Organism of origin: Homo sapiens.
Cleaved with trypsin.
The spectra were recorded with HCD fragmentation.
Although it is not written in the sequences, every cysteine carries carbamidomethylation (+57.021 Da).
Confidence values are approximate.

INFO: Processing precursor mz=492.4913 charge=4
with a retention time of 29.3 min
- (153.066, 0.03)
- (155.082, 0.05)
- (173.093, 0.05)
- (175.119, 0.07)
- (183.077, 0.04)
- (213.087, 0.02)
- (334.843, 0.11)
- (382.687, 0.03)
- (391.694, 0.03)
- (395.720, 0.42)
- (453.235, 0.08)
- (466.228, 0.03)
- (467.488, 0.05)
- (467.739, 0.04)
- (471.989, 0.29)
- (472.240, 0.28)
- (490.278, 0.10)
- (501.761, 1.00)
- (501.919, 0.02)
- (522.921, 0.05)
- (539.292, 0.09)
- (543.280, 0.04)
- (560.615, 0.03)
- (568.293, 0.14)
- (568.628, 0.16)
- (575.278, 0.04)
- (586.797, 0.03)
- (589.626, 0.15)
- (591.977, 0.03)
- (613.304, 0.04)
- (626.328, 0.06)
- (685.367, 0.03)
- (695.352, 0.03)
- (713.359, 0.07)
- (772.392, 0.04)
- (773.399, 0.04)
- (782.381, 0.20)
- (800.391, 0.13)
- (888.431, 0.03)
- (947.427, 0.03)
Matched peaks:
m/z 175.119: y1+
m/z 490.278: y4+
m/z 395.720: y7++
m/z 453.235: y8++
m/z 501.761: y9++
m/z 334.843: y9+++
m/z 575.278: y10++
m/z 522.921: y14+++
m/z 560.615: y15+++
m/z 589.626: y16+++
m/z 613.304: y17+++
m/z 888.431: y8-NH3+
m/z 543.280: y10-CH4SO++
m/z 183.077: b2-H2O+
m/z 539.292: b5-H2O+
m/z 626.328: b6-H2O+
m/z 713.359: b7-H2O+
m/z 800.391: b8-H2O+
m/z 947.427: b9-H2O+
m/z 173.093: a2+
m/z 213.087: internal PD
Proposed peptides:
#1 EASLRSSSM[Oxidation]PDSGRPAFR (0.99)
PTMs: oxidation on M9
Monoisotopic mass: 1965.9327 Da
Precursor mass error: +1.7 ppm
Explained intensity: 63%
Bond coverage: 10 of 17
Neutral mass: 1965.936 Da
Order not fixed by the main ion series: R5-S8, S12-R14, P15-F17